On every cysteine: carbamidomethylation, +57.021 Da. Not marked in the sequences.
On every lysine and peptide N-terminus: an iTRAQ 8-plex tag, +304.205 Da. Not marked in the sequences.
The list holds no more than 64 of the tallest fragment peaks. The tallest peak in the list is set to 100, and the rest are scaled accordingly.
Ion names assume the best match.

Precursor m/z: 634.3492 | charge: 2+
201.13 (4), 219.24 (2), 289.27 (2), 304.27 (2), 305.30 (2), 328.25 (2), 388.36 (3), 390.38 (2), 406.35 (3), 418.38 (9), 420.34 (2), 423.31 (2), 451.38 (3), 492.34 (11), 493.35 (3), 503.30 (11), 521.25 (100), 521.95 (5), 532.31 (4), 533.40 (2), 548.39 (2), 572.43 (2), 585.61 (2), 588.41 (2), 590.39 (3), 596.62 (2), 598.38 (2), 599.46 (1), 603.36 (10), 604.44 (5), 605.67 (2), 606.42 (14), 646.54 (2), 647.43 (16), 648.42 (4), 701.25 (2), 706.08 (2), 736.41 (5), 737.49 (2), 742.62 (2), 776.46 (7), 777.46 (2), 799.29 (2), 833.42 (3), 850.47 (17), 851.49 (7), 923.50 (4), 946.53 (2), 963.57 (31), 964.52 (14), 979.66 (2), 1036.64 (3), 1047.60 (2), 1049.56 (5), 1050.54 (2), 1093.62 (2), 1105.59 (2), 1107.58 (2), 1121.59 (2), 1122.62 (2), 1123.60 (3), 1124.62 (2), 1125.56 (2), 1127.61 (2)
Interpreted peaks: 492.34 = y4; 736.41 = y6 +DE; 850.47 = y7 +N; 418.38 = b1 +L; 532.31 = b2 +N; 647.43 = b3 +D; 776.46 = b4 +E; 923.50 = b5 +F; 1036.64 = b6 +L; 1093.62 = b7 +G; 603.36 = y5-H2O; 833.42 = y7-NH3; 493.35 = y4 M+1; 533.40 = b2 M+1; 648.42 = b3 M+1; 737.49 = y6 M+1; 777.46 = b4 M+1; 851.49 = y7 M+1
Interpretation: LNDEFLGR (99%)
Molecular formula: C49[13C]7H90N15[15N]O17
Calculated mass: 1266.6875 Da
Error: -2.9 ppm
Intensity explained: 29%
Cleavages seen: 7 of 7
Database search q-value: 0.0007
Source protein: AT-rich interactive domain-containing protein 4A (Arid4a, A0A0G2K094)
Protein positions: 189-196
Observed mass: 1266.684 Da

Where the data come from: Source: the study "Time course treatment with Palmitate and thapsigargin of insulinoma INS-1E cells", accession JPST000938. The sample was obtained from Rattus rattus. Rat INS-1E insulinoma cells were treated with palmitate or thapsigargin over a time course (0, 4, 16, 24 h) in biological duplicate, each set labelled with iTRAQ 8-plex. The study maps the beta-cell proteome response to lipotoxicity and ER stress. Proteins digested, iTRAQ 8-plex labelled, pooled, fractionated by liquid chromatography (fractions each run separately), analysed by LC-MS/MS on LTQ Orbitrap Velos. Experimental condition: material: INS-1E insulinoma cells; strain: INS-1E. The protease here was trypsin. Spectra were acquired by CID fragmentation; the instrument was LTQ Orbitrap Velos. Fragments were measured at unit resolution, so match them within 0.5 m/z.